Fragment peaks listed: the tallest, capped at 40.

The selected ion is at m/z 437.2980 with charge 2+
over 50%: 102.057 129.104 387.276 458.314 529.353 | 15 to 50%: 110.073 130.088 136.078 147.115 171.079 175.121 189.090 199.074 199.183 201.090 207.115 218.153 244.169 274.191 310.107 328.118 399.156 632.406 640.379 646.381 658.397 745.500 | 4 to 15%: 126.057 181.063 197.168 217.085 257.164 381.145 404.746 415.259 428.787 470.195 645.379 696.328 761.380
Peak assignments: y6 632.406; y1 147.115; y2 218.153; y1-17 130.088; precursor-17^2 428.787
Proposed sequence: KISTIIAK, fairly high
Calculated mass: 872.5695 Da
Precursor error: +13.7 ppm
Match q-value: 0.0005
Measured neutral mass: 872.581 Da

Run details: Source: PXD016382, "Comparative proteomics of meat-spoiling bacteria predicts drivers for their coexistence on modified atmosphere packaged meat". The digesting enzyme was trypsin. Precursors were fragmented using HCD; instrument: Q Exactive HF-X.